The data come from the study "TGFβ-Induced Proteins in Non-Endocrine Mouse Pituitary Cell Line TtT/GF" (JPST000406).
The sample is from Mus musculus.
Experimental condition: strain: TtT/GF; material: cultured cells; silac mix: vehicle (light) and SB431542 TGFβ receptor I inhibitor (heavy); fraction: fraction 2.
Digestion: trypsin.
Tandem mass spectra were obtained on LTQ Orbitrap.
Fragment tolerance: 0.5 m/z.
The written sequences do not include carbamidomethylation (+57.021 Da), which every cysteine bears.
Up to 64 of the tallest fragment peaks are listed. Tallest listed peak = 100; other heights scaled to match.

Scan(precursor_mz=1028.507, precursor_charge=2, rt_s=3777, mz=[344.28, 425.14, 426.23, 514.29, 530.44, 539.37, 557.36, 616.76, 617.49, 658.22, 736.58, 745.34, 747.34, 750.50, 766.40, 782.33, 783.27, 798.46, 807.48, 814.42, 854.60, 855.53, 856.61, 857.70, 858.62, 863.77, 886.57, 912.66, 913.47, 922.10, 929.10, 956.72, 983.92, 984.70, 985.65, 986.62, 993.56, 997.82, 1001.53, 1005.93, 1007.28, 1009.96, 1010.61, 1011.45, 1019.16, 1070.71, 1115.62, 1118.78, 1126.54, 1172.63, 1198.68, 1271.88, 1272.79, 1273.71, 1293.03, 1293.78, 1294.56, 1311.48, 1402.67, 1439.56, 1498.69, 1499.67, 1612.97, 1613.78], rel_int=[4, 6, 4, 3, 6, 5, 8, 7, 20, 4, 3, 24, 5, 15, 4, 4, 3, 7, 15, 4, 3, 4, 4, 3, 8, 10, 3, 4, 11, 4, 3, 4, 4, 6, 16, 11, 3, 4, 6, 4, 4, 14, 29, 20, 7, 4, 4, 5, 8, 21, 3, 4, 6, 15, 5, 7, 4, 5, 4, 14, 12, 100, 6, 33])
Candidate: ETVINPETGEQIQSWYR(+6)
Conf.: 99%
Modifications: a heavy SILAC label on R17 | Elemental formula: C84[13C]6H136N24O31 | Monoisotopic mass: 2055.0005 Da | Explained intensity: 57% | Backbone bonds with an ion: 12 of 16 | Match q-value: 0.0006 | Taxon: Mus musculus | Order not shown by the fragments: E1-I4, Y16-R17
What each peak is: 344.28 [y2] | 425.14 [b4-H2O] | 530.44 [y3] | 539.37 [b5-H2O] | 557.36 [b5] | 617.49 [y4] | 745.34 [y5] | 750.50 [y12++] | 766.40 [b7-NH3] | 807.48 [y13++] | 858.62 [y6] | 913.47 [y15++ or a9] | 1070.71 [b10] | 1115.62 [y8] | 1172.63 [y9] | 1198.68 [b11] | 1273.71 [y10] | 1293.78 [b12-H2O] | 1402.67 [y11] | 1439.56 [b13] | 1498.69 [a14] | 1499.67 [y12] | 1613.78 [y13]